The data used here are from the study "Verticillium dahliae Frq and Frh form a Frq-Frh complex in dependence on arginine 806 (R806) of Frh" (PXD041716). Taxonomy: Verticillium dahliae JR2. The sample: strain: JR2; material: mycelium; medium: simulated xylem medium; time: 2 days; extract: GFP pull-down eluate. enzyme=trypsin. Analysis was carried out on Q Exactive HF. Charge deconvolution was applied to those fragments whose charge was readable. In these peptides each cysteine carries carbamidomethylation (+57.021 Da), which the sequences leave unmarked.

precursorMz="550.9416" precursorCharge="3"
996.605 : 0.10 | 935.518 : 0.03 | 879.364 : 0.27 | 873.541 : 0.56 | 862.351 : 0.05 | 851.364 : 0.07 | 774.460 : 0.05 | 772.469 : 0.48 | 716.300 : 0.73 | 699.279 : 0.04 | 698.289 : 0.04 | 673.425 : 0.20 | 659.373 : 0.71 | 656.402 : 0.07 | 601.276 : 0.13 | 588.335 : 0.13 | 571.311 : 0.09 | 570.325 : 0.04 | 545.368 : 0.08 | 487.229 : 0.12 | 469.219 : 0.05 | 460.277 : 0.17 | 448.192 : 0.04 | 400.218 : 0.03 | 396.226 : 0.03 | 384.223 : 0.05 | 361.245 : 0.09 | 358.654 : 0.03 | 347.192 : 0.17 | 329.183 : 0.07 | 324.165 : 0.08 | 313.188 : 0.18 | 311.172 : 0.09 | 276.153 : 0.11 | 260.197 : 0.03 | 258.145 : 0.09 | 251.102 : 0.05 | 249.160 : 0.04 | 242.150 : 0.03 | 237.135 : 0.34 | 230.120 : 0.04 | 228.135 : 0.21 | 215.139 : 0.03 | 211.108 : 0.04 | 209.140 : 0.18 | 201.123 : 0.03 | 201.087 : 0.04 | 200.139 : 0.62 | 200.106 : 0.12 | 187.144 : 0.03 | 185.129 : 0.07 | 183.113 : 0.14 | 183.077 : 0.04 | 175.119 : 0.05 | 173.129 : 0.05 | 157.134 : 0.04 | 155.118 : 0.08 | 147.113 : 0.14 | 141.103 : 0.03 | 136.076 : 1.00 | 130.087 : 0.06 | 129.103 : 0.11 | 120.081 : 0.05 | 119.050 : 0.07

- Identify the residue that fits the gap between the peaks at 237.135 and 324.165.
  The peaks are 87.030 apart, matching serine (S) with residue mass 87.032.

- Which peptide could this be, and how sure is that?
  HVSYNDYLAQLAEK
Probability correct: 0.99

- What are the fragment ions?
  147.11: y1
276.15: y2
347.19: y3
460.28: y4
588.34: y5
659.37: y6
935.52: y8
237.14: b2
324.17: b3
487.23: b4
601.28: b5
716.30: b6
358.65: b6²⁺
879.36: b7
129.10: y1-H2O
130.09: y1-NH3
258.15: y2-H2O
329.18: y3-H2O
570.33: y5-H2O
571.31: y5-NH3
469.22: b4-H2O
698.29: b6-H2O
699.28: b6-NH3
209.14: a2
851.36: a7
157.13: LA-CO internal
183.08: AE-H2O internal
185.13: LA internal
201.09: AE internal
242.15: QL internal
251.10: SY internal
313.19: LAQ internal
384.22: AQLA internal
136.08: immonium Y